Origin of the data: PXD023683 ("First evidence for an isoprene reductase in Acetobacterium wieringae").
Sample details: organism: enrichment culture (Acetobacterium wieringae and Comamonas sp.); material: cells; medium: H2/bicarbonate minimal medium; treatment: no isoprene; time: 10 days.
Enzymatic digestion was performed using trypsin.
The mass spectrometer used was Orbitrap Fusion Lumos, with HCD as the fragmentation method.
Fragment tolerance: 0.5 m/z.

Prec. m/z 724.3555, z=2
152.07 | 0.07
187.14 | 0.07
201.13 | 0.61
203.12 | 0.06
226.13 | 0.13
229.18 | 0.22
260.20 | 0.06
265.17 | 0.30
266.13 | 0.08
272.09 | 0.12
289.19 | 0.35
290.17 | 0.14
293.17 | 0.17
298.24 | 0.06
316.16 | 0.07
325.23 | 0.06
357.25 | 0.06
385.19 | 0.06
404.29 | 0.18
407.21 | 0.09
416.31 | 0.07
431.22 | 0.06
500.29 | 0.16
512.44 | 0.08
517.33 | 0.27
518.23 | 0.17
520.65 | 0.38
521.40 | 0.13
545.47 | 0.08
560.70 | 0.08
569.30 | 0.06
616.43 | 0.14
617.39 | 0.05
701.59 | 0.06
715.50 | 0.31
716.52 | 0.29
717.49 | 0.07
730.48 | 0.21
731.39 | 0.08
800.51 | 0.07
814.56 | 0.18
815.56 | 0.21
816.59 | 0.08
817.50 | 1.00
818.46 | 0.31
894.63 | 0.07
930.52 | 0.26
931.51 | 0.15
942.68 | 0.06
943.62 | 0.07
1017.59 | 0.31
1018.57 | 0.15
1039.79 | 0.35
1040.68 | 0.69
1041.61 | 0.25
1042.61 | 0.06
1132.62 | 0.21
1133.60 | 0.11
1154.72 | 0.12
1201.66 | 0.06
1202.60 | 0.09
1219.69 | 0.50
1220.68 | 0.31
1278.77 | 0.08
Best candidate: DISDSISNVIDNR (0.99)
Molecular formula: C58H98N18O25
Calculated mass: 1446.6951 Da
Matched intensity: 58%
Backbone bonds with an ion: 10 of 12
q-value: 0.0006
Neutral mass: 1446.696 Da
Residues whose order the peaks leave open: D1-I2, N12-R13
Peaks accounted for: 289.19: y2 | 404.29: y3 | 517.33: y4 | 616.43: y5 | 730.48: y6 | 817.50: y7 | 930.52: y8 | 1017.59: y9 | 1132.62: y10 | 1219.69: y11 | 229.18: b2 | 316.16: b3 | 431.22: b4 | 518.23: b5 | 931.51: b9 | 272.09: y2-NH3 | 800.51: y7-NH3 | 1201.66: y11-H2O | 1202.60: y11-NH3 | 298.24: b3-H2O | 201.13: a2 | 500.29: b5-H2O or y4-NH3 | 715.50: precursor-H2O 2+ | 617.39: y5 13C | 731.39: y6 13C | 818.46: y7 13C | 1018.57: y9 13C | 1133.60: y10 13C | 1220.68: y11 13C